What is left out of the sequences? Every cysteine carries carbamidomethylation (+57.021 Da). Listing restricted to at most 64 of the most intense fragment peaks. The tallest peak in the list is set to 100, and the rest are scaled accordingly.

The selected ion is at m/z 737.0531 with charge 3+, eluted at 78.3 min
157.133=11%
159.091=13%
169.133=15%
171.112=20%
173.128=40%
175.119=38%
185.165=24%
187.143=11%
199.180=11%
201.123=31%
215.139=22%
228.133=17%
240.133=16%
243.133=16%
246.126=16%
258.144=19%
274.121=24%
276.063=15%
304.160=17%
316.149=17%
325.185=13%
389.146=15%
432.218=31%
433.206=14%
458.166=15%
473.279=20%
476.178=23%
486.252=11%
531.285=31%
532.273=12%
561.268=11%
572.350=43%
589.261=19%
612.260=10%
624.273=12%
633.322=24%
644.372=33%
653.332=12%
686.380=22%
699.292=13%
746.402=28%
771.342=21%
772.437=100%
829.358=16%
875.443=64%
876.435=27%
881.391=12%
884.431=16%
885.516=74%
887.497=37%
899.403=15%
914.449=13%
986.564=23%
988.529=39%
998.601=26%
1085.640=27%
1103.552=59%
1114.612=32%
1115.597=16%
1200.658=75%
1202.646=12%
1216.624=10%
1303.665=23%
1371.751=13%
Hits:
#1 SISPEEQQPVQVDSIVANLR | good, 90%
Intensity explained: 23% | Protein match: Methenyltetrahydrofolate synthase domain-containing protein (100123721, A0A7M7GHC4) | Protein positions: 552-571 | Organism: Nasonia vitripennis | Order not fixed by the main ion series: S1-I2, S3-Q7, P9-V10, D13-I15, A17-L19
Peak labels: 173.128 [a2], 175.119 [y1], 201.123 [b2], 316.149 [internal DSI], 325.185 [internal QPV], 473.279 [y4], 572.350 [y5], 612.260 [internal PEEQQ], 771.342 [b7], 881.391 [b8-H2O], 887.497 [y8], 899.403 [b8], 986.564 [y9], 1114.612 [y10]

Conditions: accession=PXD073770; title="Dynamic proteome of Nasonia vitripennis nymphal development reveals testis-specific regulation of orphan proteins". The sample derives from Nasonia vitripennis. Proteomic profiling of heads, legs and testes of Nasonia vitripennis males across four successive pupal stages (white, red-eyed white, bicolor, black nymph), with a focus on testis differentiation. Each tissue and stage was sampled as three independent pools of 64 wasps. Peptides were produced with trypsin as the protease. Spectra were acquired on Q Exactive HF.